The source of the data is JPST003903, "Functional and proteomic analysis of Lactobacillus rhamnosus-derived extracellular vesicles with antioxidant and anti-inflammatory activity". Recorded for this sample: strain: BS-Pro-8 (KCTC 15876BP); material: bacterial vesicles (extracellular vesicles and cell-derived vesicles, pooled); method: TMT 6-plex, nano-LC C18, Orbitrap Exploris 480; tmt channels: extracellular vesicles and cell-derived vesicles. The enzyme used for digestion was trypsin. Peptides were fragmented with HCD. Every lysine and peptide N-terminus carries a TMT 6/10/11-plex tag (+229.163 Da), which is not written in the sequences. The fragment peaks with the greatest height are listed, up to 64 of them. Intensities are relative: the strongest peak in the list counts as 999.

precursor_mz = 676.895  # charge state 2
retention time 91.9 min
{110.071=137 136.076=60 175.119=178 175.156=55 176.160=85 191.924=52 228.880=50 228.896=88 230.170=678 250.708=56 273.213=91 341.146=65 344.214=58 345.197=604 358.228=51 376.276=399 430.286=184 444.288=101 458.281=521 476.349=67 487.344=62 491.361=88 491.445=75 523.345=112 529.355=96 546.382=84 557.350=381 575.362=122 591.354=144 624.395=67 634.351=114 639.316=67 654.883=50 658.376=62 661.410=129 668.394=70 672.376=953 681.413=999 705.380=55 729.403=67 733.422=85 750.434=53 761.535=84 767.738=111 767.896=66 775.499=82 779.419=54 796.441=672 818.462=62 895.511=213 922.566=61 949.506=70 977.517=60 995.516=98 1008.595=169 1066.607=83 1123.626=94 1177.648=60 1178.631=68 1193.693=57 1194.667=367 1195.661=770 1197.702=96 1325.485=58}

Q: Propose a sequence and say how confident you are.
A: DIVN[Deamidated]GTFK, firm, 99%

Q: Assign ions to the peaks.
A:
376.28 → y1
523.35 → y2
624.40 → y3
681.41 → y4
796.44 → y5
895.51 → y6
1008.60 → y7
345.20 → b1
458.28 → b2
557.35 → b3
672.38 → b4
729.40 → b5
977.52 → b7
779.42 → y5-NH3
430.29 → a2
529.36 → a3
230.17 → whole tag

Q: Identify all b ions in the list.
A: b1, b2, b3, b4, b5 and b7.

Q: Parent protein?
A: Glycosyltransferase (CYJ91_08850, A0AAP8LVW8), residues 114 to 121 (other genes whose proteins hold it: 1).

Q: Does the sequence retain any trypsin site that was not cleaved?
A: No missed sites.